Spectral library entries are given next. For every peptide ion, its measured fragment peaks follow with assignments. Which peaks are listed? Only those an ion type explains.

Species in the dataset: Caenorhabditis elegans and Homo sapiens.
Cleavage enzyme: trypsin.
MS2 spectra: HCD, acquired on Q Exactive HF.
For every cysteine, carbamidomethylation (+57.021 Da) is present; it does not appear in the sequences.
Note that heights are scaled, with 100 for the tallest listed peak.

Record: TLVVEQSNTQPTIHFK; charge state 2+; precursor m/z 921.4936
BEGIN PEAKS
215.139 ... 100 (b2);
314.207 ... 52 (b3);
742.429 ... 48 (y6);
187.144 ... 46 (a2);
431.240 ... 32 (y3);
1172.609 ... 24 (y10);
1429.711 ... 21 (y12);
1528.783 ... 15 (y13);
1283.633 ... 14 (y11-NH3);
294.181 ... 12 (y2);
971.522 ... 9 (y8);
171.149 ... 9 (internal VV-CO);
1300.661 ... 9 (y11);
1085.563 ... 8 (y9);
449.252 ... 8 (internal PTIH);
201.124 ... 8 (internal VE-CO);
147.113 ... 8 (y1);
240.099 ... 7 (internal EQ-H2O);
258.109 ... 7 (internal EQ);
129.103 ... 7 (y1-H2O);
413.277 ... 7 (b4);
229.120 ... 7 (internal VE);
199.145 ... 6 (internal VV);
544.326 ... 6 (y4);
853.452 ... 6 (b8-H2O)
END PEAKS
Probability: 99%

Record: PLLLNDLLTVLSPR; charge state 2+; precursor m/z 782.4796
BEGIN PEAKS
211.144 ... 100 (b2);
183.149 ... 70 (a2);
324.228 ... 53 (b3);
1127.641 ... 52 (y10);
1240.725 ... 45 (y11);
1353.809 ... 29 (y12);
785.488 ... 23 (y7);
672.404 ... 22 (y6);
898.572 ... 22 (y8);
1013.599 ... 21 (y9);
359.203 ... 14 (y3);
472.288 ... 10 (y4);
272.171 ... 9 (y2);
199.181 ... 9 (internal LL-CO);
227.176 ... 8 (internal LL);
571.357 ... 7 (y5);
343.161 ... 7 (internal LND);
255.145 ... 7 (y2-NH3);
456.244 ... 7 (internal LLND);
666.383 ... 6 (b6);
437.312 ... 6 (b4);
1466.904 ... 5 (y13);
649.359 ... 5 (b6-NH3);
409.320 ... 4 (a4);
175.119 ... 4 (y1);
1110.620 ... 4 (y10-NH3);
393.251 ... 3 (y7(2+));
534.328 ... 3 (b5-NH3)
END PEAKS
Probability: 99%

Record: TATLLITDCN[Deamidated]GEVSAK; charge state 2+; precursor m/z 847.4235
BEGIN PEAKS
1081.447 ... 100 (y10);
256.129 ... 84 (b3-H2O);
369.214 ... 83 (b4-H2O);
1194.531 ... 82 (y11);
274.139 ... 74 (b3);
590.316 ... 65 (y6);
482.299 ... 54 (b5-H2O);
215.139 ... 52 (internal TL);
147.113 ... 50 (y1);
865.373 ... 50 (y8);
305.182 ... 39 (y3);
387.225 ... 39 (b4);
173.092 ... 38 (b2);
129.103 ... 37 (y1-H2O);
404.250 ... 34 (y4);
980.393 ... 33 (y9);
500.311 ... 33 (b5);
1307.624 ... 31 (y12);
705.345 ... 27 (y7);
201.123 ... 26 (y2-NH3);
227.175 ... 25 (internal LL);
187.144 ... 25 (internal TL-CO);
328.225 ... 24 (internal TLL);
472.315 ... 22 (a5);
130.086 ... 18 (y1-NH3)
END PEAKS
Probability: 99%